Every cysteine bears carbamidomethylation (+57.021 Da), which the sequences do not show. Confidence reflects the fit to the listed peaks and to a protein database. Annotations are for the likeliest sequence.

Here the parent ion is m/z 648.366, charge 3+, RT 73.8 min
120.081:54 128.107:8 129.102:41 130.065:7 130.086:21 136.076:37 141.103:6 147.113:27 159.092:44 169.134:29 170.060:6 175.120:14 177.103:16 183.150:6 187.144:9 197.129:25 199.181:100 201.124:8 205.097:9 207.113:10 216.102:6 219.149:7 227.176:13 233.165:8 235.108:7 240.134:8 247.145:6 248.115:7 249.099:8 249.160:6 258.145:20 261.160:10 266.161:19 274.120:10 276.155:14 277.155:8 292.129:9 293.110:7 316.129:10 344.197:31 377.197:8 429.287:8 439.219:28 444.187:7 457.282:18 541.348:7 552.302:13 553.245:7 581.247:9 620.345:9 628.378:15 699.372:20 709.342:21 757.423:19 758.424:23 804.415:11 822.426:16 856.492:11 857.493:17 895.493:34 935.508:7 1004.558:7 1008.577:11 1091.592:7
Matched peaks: a2 at 199.18, F immonium at 120.08, W immonium at 159.09, y1-18 at 129.10, Y immonium at 136.08, y7 at 895.49, int. PVF at 344.20, int. PV-28 at 169.13, y3 at 439.22, y1 at 147.11, int. PV at 197.13, y1-17 at 130.09, y5 at 699.37, y2-18 at 258.15, int. HK at 266.16, int. IPVF at 457.28, y2 at 276.16, y4 at 552.30, b2 at 227.18, y8 at 1008.58, int. WE at 316.13, int. FL at 261.16, int. WEQH at 581.25, int. PVFLY at 620.35, int. LY at 277.16, int. FL-28 at 233.17, int. VF-28 at 219.15, int. WEQ at 444.19, b7 at 935.51, int. LY-28 at 249.16, int. VF at 247.15
Candidate peptides:
  LIWEQHKIPVFLYEK, probability 0.99
Mods: none | Chemical formula: C96H143N21O22 | Monoisotopic mass: 1942.0717 Da | Matched intensity: 67% | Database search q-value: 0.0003 | Protein: glutamate formimidoyltransferase (TDE_0296, Q73QZ7) | Neutral mass: 1942.076 Da

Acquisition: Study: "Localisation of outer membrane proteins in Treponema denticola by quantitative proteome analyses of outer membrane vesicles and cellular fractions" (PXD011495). This one is from Treponema denticola ATCC 35405. Conditions of this sample: strain: ATCC 35405. The digest was prepared with trypsin. Fragmentation was carried out by HCD, with Q Exactive as the instrument.